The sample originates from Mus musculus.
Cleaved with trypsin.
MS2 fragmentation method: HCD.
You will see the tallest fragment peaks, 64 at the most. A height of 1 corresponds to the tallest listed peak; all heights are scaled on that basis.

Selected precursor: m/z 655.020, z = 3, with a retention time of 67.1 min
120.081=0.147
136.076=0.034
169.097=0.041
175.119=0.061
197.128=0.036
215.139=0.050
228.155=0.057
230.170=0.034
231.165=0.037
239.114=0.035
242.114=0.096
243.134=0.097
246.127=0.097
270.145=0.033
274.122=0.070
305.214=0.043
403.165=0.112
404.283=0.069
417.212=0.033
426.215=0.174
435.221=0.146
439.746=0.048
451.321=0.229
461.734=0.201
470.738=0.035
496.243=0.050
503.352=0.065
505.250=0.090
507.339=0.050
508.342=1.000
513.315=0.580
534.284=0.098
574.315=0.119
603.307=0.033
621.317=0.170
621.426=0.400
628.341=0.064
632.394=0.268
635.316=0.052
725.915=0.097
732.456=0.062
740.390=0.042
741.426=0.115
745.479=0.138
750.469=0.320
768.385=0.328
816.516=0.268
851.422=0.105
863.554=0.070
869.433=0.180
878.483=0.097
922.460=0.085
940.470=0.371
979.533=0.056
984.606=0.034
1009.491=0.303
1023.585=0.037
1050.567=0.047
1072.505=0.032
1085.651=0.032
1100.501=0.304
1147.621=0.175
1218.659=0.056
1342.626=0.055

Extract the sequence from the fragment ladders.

Neutral mass 1962.038 Da (precursor m/z 655.020, 3+).

From the C-terminus, the y series, with water plus one proton (19.018) as its origin:
y1 451.321: +432.303 = K(+304.21)
y2 508.342: +57.021 = G
y3 621.426: +113.084 = L/I
y4 750.469: +129.043 = E
y5 863.554: +113.085 = L/I
y6 1023.585: +160.031 = C(+57.02)
Going from the last y ion to the whole peptide (MH+): 939.46 = a gap, not read here

b series read N-terminus first; origin at a proton (1.007):
b2 534.284: +533.277 = possibly D + N, after taking off the terminal +304.21 (order not shown)
b3 621.317: +87.033 = S
b4 768.385: +147.068 = F
b5 869.433: +101.048 = T
b6 940.470: +71.037 = A
b7 1100.501: +160.031 = C(+57.02)
b9 1342.626: +242.125 = possibly E + L/I (order not shown)
The last b ion falls 602.41 short of MH+ minus water, which corresponds to a gap, not read here

Result: {533.277}SFTAC(+57.02)LELGK(+304.21), incomplete where a mass is shown. Leu and Ile weigh the same, so both are written L.

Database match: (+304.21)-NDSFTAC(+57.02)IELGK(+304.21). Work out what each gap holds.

533.277 Da is (+304.21)-ND, whose residues add up to 533.277.
Total: 1962.038 Da calculated, 1962.038 Da from the precursor.

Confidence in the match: very strong
Assignments: {"y1": 451.321, "y2": 508.342, "y3": 621.426, "y4": 750.469, "y5": 863.554, "y6": 1023.585, "b2": 534.284, "b3": 621.317, "b4": 768.385, "b5": 869.433, "b6": 940.470, "b7": 1100.501, "b9": 1342.626, "y4-H2O": 732.456, "b3-H2O": 603.307, "b5-H2O": 851.422, "b6-H2O": 922.460, "a4": 740.390, "a7": 1072.505, "internal-IE-CO": 215.139, "internal-IE": 243.134, "internal-C(+57.02)I-CO": 246.127, "internal-C(+57.02)I": 274.122, "internal-C(+57.02)IE": 403.165, "imm(F)": 120.081, "whole tag": 305.214}